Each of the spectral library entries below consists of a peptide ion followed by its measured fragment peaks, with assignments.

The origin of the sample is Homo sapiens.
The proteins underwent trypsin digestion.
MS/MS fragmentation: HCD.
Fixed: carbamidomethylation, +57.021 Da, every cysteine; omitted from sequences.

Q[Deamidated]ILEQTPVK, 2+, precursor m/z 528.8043
110.073 38
111.045 36
123.613 32
129.057 69
129.067 117
129.103 368 = y1-H2O
130.087 67 = y1-NH3
135.265 30
136.077 48
140.789 32
144.318 35
147.114 177 = y1
147.877 34
159.093 35
159.567 34
173.129 36
175.120 111
183.151 40
185.093 48
187.088 54
197.130 569 = PV internal
201.124 64
211.147 44
215.140 954 = a2
225.125 74 = b2-H2O
228.136 38
230.080 51
240.101 64
243.135 439 = b2
251.153 44
255.023 48
260.141 187
284.012 190
288.137 54
338.209 75 = b3-H2O
343.236 489 = y3
363.204 55
394.943 56
443.304 60
444.287 209 = y4
478.233 54
483.988 62
496.998 100
517.001 57
519.307 242
535.804 601
554.337 72 = y5-H2O
555.322 180 = y5-NH3
572.342 264 = y5
579.058 51
593.318 79
613.337 54
662.312 208
683.375 106 = y6-H2O
696.377 108
701.387 839 = y6
708.118 72
714.376 62 = b6
765.499 68
787.447 72
814.471 999 = y7
843.517 63
886.518 65
973.548 76
Assignment confidence: very strong, 99%

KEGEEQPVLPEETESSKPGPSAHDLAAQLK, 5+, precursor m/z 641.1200
129.102 225 = y1-H2O
136.076 38
147.113 52 = y1
169.134 267 = PV-CO internal
197.128 173 = PV internal
199.109 113 = PE-CO internal
227.103 125 = PE internal
256.004 41
260.196 36 = y2
284.010 142
297.032 119
310.214 53 = PVL internal
315.040 967
351.161 134 = b6(2+)
356.145 136 = PEE internal
371.939 105
399.687 138 = b7(2+)
435.222 172
471.989 287
496.988 254
507.971 38
521.001 103
539.004 177
542.012 48
548.777 307
549.027 250
573.256 58 = b5
590.283 130
613.321 44
643.419 91 = y6
646.335 52
652.851 307 = y13(2+)
662.297 38
683.302 46 = b6-H2O
684.284 69 = b6-NH3
693.350 43
699.347 47
701.310 754 = b6
725.369 152
725.694 72
731.365 999 = y21(3+)
731.485 37
758.450 98 = y7
769.064 203 = y22(3+)
769.398 378 = y22(3+) iso1
778.357 93
803.935 130 = y16(2+)
834.436 37 = y24(3+)
868.456 46 = y17(2+)
897.429 302 = b8
898.447 152
918.985 124 = y18(2+)
967.458 42
974.513 47
983.508 97 = y19(2+)
1010.521 115 = b9
1048.036 38 = y20(2+)
1048.537 102
1049.015 71
1049.486 40
1096.550 42 = y21(2+)
1097.056 135
1304.692 88 = y13
3215.035 36
Assignment confidence: strong, 90%

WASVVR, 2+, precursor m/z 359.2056
110.072 71
120.081 34
129.103 163
130.065 176
130.086 51
132.081 187
136.076 40
147.113 80
158.097 134
159.092 415 = imm(W)
160.076 22
166.061 30
170.060 701
171.092 24
175.119 255 = y1
183.149 33
185.108 52
187.087 22
187.108 124 = SV internal
199.181 106
203.121 34
209.141 28
213.102 212
221.128 58
226.155 44
230.129 217 = a2
234.124 23
234.146 25
237.134 47
240.134 29
241.097 199
251.150 55
257.161 81 = y2-NH3
258.123 100 = b2
272.171 22
274.187 75 = y2
276.151 28
282.123 46
310.118 80
328.129 31
341.018 41
341.688 67
347.230 25
350.218 30
350.693 232 = parent-NH3(2+)
367.236 22
373.256 168 = y3
381.217 26
403.230 59
423.708 31
458.263 24
460.288 999 = y4
500.283 108
513.315 92 = y5-H2O
514.308 31
531.325 932 = y5
537.305 22
540.288 37
541.308 38
543.313 21
572.340 24
586.332 102
632.318 43
725.432 36
Assignment confidence: very strong, 99%